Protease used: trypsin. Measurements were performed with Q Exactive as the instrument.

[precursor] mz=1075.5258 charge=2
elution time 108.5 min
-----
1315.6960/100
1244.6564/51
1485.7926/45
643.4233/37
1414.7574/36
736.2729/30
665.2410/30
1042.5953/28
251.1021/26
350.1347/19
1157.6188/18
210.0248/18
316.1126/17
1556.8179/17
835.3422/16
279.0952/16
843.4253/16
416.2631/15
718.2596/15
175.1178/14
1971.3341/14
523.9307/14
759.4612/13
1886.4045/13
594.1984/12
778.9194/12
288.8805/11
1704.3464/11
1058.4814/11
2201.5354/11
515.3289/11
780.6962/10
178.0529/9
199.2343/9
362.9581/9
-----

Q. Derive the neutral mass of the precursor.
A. First m/z − 1.00728, then × 2: 2149.037 Da.

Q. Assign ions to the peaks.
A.
175.1178: y1
416.2631: y3
515.3289: y4
643.4233: y5
1042.5953: y9
1157.6188: y10
1244.6564: y11
1315.6960: y12
1414.7574: y13
1485.7926: y14
1556.8179: y15
778.9194: y15²⁺
279.0952: b2
350.1347: b3
594.1984: b5
665.2410: b6
736.2729: b7
835.3422: b8
718.2596: b7-H2O
251.1021: a2
316.1126: internal-ADE

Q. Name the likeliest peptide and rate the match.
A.
- DYADEAAVASDNAVDKVQLR (0.99)

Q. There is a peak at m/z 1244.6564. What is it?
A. The identity of the m/z 1244.6564 peak is y11: the last 11 residues (SDNAVDKVQLR), charge 1+.

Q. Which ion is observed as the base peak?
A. The annotation at m/z 1315.6960 is y12, which stands for the last 12 residues (ASDNAVDKVQLR), charge 1+.

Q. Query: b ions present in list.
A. b2, b3, b5, b6, b7 and b8.

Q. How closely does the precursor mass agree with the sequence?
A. theoretical_mz=1075.5216; error=+3.9 ppm.